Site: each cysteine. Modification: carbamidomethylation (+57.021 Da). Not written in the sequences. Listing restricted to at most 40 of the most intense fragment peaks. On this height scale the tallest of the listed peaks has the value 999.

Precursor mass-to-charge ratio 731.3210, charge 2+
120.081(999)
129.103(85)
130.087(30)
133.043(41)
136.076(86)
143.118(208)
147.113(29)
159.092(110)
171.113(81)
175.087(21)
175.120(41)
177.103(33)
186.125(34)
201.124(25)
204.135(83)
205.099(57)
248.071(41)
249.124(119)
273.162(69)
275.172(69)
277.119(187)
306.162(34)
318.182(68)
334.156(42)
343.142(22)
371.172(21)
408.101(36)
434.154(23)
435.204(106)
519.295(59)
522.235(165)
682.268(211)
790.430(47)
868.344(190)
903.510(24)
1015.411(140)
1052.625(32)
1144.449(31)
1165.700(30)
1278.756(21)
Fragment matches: 147.11 -> y1 +K | 204.14 -> y2 +G | 275.17 -> y3 +A | 435.20 -> y4 +C | 522.24 -> y5 +S | 682.27 -> y6 +C | 868.34 -> y7 +W | 1015.41 -> y8 +F | 1144.45 -> y9 +E | 171.11 -> b2 +GL | 318.18 -> b3 +F | 129.10 -> y1-H2O | 130.09 -> y1-NH3 | 186.13 -> y2-H2O | 143.12 -> a2 | 248.07 -> int CS | 249.12 -> int FE-CO | 277.12 -> int FE | 306.16 -> int FW-CO | 334.16 -> int FW | 408.10 -> int CSC | 434.15 -> int WCS | 120.08 -> immonium F | 133.04 -> immonium C(cam) | 159.09 -> immonium W
Top candidate: GLFEFWCSCAGK
Conf.: secure, 99%
Not ruled out: none in contention
Mods: only the fixed ones
Elemental formula: C66H92N16O18S2
Calculated mass: 1460.6217 Da
Mass error: +3.9 ppm
Share of listed intensity explained: 84%
Measured neutral mass: 1460.627 Da
Stretches of unproven order: G1-L2

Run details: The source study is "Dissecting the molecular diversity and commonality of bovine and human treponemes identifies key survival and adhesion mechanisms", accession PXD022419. Sample details: material: cell pellet. Enzyme: trypsin. Data were collected on Q Exactive.